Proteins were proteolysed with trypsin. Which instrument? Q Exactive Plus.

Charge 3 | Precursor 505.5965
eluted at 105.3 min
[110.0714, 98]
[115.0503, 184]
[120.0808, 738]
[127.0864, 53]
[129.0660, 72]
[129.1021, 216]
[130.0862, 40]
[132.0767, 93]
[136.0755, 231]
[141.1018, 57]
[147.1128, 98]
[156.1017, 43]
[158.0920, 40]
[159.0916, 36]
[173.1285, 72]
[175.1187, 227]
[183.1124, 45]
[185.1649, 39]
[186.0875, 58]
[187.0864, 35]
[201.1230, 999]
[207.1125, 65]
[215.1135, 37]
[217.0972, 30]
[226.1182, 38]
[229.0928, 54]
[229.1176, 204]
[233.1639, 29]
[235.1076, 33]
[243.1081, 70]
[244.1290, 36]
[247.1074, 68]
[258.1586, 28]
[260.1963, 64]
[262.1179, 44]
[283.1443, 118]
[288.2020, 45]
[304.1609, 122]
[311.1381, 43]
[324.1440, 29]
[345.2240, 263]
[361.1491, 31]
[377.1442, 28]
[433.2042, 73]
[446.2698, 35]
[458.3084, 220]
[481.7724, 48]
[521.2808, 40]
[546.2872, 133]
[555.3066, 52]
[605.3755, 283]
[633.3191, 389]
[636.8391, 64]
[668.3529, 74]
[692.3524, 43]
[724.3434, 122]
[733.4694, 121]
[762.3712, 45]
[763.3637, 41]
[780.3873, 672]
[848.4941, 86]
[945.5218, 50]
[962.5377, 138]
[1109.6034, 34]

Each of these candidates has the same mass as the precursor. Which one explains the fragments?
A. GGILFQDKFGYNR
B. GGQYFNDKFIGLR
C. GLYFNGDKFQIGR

B
A count of matched b and y ions gives 2 for A, 14 for B and 2 for C.

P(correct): 0.99
Assignments:
ion	m/z
y1	175.1187
y2	288.2020
y3	345.2240
y4	458.3084
y5	605.3755
y6	733.4694
y7	848.4941
y8	962.5377
y8(2+)	481.7724
y9	1109.6034
y9(2+)	555.3066
y10(2+)	636.8391
b2	115.0503
b3	243.1081
y1-17	158.0920
y11-17(2+)	692.3524
a3	215.1135
internal FND	377.1442
imm. F	120.0808
imm. Y	136.0755